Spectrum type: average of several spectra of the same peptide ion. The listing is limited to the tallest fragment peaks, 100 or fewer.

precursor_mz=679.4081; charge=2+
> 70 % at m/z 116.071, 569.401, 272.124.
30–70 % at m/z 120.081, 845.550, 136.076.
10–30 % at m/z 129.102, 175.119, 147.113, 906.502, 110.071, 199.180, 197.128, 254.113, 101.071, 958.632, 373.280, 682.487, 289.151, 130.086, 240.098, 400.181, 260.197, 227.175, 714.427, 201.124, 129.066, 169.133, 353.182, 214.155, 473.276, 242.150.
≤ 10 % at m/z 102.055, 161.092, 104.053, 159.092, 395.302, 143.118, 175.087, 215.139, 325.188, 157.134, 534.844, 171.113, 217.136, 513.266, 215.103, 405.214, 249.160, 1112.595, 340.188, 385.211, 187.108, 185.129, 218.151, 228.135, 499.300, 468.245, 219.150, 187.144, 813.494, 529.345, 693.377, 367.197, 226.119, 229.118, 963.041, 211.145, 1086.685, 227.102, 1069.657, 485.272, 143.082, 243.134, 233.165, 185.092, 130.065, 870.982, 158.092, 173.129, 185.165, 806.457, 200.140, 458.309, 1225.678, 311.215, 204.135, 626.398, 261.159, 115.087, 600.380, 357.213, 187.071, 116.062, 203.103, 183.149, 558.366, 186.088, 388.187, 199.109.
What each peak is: 147.11 (y1) | 260.20 (y2) | 373.28 (y3) | 569.40 (y5) | 682.49 (y6) | 845.55 (y7) | 958.63 (y8) | 1086.69 (y9) | 129.07 (b2) | 272.12 (b3) | 400.18 (b4) | 513.27 (b5) | 129.10 (y1-H2O) | 130.09 (y1-NH3) | 1069.66 (y9-NH3) | 254.11 (b3-H2O) | 101.07 (a2) | 485.27 (a5) | 367.20 (int E(me)QI-H2O) | 385.21 (int E(me)QI) | 405.21 (int QIY) | 473.28 (int YIPV) | 136.08 (imm(Y))
Proposed peptide: GAE(me)QIYIPVLIK
Chance of being right: 99%
Molecular formula: C65H108N14O17
Theoretical neutral mass: 1356.8017 Da
Bonds covered: 9 of 11
Protein: Tryptophanase (tnaA, P0A853)
Location: 104-115
Order not shown by the fragments: G1-A2, P8-V9

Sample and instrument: Sample origin: Escherichia coli. Fragmentation used: HCD.